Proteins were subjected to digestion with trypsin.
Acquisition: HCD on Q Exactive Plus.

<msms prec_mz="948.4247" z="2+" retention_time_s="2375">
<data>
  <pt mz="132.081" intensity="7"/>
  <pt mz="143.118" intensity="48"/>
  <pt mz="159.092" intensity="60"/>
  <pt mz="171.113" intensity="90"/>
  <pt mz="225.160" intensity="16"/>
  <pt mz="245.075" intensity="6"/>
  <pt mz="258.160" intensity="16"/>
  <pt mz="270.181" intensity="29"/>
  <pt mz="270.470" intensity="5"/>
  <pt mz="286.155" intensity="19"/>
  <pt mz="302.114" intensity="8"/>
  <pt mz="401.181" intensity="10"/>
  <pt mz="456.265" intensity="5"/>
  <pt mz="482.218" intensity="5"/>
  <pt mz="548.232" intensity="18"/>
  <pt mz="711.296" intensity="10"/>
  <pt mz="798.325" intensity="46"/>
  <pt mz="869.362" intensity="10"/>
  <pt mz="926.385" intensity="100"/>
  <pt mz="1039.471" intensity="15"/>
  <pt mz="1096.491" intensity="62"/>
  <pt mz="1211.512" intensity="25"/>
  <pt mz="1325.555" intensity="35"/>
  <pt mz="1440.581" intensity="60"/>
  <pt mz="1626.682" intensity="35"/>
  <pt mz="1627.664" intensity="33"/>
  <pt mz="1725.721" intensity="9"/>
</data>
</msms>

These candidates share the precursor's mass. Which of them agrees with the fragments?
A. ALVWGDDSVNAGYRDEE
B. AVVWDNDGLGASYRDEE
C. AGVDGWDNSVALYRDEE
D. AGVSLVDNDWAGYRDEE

B. Count the b and y ions that match: 2 for A, 15 for B, 2 for C and 2 for D.

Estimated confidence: almost certain
Peak identities: y4 = 548.232, y5 = 711.296, y6 = 798.325, y7 = 869.362, y8 = 926.385, y9 = 1039.471, y10 = 1096.491, y11 = 1211.512, y12 = 1325.555, y13 = 1440.581, y14 = 1626.682, y15 = 1725.721, b2 = 171.113, b3 = 270.181, b4 = 456.265, a2 = 143.118, internal DE = 245.075, internal VW-CO = 258.160, internal VW = 286.155, internal WD = 302.114, internal VWD = 401.181, immonium W = 159.092